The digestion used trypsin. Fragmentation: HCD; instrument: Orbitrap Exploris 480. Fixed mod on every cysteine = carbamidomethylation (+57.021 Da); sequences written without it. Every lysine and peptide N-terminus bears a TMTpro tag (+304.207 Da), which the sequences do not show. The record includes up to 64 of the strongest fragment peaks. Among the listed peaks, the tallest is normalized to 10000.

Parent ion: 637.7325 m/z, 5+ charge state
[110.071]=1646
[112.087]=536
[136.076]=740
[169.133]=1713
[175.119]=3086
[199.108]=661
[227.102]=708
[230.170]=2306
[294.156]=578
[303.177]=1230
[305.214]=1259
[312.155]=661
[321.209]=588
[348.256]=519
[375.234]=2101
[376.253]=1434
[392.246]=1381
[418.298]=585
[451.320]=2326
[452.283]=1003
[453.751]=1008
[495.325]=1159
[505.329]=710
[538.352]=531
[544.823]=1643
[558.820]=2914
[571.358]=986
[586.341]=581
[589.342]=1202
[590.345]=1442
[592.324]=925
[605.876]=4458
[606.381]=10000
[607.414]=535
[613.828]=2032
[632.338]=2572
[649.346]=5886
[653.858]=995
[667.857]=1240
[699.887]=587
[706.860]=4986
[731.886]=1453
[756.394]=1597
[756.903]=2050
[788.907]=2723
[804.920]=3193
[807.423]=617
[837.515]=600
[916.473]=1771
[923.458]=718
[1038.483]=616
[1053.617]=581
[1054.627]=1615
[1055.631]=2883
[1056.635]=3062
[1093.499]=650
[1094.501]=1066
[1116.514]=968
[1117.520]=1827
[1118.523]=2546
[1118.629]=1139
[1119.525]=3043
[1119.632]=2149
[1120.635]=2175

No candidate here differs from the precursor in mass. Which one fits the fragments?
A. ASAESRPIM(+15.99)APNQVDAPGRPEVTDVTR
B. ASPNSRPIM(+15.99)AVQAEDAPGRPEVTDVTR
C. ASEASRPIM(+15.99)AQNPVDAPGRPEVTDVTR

C

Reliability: 0.99
Fragment matches: 175.119 y1 +R, 375.234 y3 +VT, 916.473 y8, 613.828 y11^2 +PGR, 649.346 y12^2 +A, 706.860 y13^2 +D, 756.394 y14^2 +V, 804.920 y15^2 +P, 376.253 b1 +A, 592.324 b3 +SE, 453.751 b6^2 +ASR, 558.820 b8^2 +PI, 632.338 b9^2 +M(+15.99), 667.857 b10^2 +A, 731.886 b11^2 +Q, 788.907 b12^2 +N, 348.256 a1, 312.155 internal-PVD, 112.087 imm(R-NH3), 305.214 tag ion, 756.903 y14^2 M+1